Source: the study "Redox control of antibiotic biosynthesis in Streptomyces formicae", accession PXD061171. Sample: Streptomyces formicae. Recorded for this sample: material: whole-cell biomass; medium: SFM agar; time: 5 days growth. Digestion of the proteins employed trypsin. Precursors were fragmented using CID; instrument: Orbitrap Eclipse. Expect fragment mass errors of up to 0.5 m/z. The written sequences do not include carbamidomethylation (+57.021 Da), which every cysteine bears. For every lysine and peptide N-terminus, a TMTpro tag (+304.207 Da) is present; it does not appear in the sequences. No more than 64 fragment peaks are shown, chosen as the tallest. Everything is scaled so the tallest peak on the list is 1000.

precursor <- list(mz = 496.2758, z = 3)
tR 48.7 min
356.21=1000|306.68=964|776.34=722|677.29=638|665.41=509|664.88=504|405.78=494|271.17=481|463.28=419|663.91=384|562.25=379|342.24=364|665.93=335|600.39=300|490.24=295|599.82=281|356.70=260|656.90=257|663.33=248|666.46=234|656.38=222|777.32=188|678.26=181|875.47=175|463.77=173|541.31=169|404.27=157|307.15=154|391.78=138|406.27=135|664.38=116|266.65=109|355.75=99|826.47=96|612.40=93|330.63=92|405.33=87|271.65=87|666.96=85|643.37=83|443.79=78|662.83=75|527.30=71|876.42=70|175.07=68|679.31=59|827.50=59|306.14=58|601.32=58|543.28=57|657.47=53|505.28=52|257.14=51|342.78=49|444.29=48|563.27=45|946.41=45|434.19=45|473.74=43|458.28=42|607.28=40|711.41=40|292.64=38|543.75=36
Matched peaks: {"175.07": "y1 +R", "434.19": "y3 +CV", "505.28": "y4 +A", "562.25": "y5 +G", "677.29": "y6 +D", "776.34": "y7 +V", "875.47": "y8 +V", "946.41": "y9 +A", "473.74": "y9++", "404.27": "b1 +V", "541.31": "b2 +H", "271.17": "b2++", "612.40": "b3 +A", "306.68": "b3++", "711.41": "b4 +V", "356.21": "b4++", "405.78": "b5++ +V", "463.28": "b6++ +D", "527.30": "b8++ +GA", "607.28": "b9++ +C", "656.90": "b10++ +V", "257.14": "y2-NH3", "490.24": "p-H2O+++", "563.27": "y5 isotope", "678.26": "y6 isotope", "777.32": "y7 isotope", "876.42": "y8 isotope"}
Call: VHAVVDGACVR (0.99)
Modifications: only the fixed ones | Mass error: +0.6 ppm